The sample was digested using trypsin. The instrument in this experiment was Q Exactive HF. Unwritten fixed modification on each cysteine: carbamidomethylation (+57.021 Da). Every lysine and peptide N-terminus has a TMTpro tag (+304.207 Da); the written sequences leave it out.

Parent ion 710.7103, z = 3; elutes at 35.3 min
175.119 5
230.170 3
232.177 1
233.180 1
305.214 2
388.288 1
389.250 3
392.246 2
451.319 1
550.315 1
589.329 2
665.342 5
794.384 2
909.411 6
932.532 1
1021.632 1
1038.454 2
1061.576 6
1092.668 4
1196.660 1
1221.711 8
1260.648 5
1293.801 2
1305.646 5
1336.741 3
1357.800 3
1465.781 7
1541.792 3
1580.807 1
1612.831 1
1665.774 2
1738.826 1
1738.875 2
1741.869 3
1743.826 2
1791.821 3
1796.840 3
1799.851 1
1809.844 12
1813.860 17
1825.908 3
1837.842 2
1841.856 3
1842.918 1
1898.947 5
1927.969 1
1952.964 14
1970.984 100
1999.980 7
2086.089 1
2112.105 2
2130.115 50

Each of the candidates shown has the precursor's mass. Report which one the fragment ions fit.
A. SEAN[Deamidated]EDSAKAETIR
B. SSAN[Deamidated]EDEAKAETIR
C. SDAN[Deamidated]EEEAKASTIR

B

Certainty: very strong, 99%
Peak labels:
  175.12 y1+
  305.21 whole tag
  389.25 y3+
  392.25 b1+
  550.32 b3+
  589.33 y5+
  665.34 b4+
  794.38 b5+
  909.41 b6+
  1021.63 y6+
  1038.45 b7+
  1092.67 y7+
  1221.71 y8+
  1336.74 y9+
  1465.78 y10+
  1541.79 b9+
  1580.81 y11+
  1612.83 b10+
  1738.88 y13+
  1741.87 b11+
  1825.91 b12-NH3+
  1842.92 b12+
  2130.12 prec+